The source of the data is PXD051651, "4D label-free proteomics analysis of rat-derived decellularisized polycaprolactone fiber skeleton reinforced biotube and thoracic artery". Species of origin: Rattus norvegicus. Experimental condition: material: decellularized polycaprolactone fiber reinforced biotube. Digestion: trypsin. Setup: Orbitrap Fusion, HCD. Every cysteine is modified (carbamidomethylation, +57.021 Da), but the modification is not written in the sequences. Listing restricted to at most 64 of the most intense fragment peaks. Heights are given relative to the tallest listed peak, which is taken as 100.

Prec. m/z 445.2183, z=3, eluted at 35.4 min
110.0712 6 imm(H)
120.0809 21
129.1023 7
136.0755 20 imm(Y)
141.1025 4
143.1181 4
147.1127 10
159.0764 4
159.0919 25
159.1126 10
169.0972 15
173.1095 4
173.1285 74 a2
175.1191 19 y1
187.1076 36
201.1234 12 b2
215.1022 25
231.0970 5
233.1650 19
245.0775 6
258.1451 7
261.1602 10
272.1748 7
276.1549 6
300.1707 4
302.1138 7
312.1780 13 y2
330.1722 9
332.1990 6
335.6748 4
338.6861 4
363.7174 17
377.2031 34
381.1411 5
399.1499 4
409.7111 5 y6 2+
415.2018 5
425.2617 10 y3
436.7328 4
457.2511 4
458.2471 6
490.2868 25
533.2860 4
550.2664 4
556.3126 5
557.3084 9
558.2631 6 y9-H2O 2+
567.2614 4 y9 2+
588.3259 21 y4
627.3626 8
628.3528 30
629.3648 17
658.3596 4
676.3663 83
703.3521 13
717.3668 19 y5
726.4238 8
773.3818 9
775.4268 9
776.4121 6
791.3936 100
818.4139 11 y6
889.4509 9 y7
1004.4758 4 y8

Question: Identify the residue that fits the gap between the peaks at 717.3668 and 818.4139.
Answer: The distance between the peaks is 101.0471, which fits the residue mass of threonine (T), 101.0477.

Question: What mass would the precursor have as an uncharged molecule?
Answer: 1332.633 Da, where the mass equals 3 times (m/z − 1.00728).

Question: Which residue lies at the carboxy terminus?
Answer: Arginine, symbol R.

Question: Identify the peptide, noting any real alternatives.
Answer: SLEDATEYIHR
Chance of being right: 99%
Other candidates: none found